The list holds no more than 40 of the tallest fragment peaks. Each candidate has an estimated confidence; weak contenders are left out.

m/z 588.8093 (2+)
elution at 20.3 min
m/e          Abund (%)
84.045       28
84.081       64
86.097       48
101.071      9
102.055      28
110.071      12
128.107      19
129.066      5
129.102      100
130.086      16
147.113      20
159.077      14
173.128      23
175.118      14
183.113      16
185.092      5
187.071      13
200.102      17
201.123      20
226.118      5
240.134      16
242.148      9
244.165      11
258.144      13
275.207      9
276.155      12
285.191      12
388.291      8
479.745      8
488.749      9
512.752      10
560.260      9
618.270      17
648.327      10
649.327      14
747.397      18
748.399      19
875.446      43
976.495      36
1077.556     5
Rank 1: VTTGAEDDLKK, 0.99
Modifications: none; Precursor mass error: +0.6 ppm; Intensity explained: 65%; Backbone bonds with an ion: 6 of 10; Protein's organism: Mytilus edulis; Measured neutral mass: 1175.604 Da
Fragment assignments:
y1-H2O	129.10
imm(K-NH3)	84.08
imm(L/I)	86.10
y8	875.45
y9	976.50
imm(E-H2O)	84.05
imm(E)	102.06
a2	173.13
y1	147.11
b2	201.12
y6	747.40
y1-NH3	130.09
b2-H2O	183.11
y9(2+)	488.75
y2	275.21
y3	388.29
y9-H2O(2+)	479.75

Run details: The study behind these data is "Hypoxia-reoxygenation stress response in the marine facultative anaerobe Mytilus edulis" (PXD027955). This one is from Mytilus edulis. The sample: material: digestive gland mitochondria; extract: phosphoprotein enrichment; treatment: hypoxia-reoxygenation (10 min anoxia, 15 min reoxygenation). The proteins were cleaved with trypsin. The mass spectrometer used for acquisition was Q Exactive.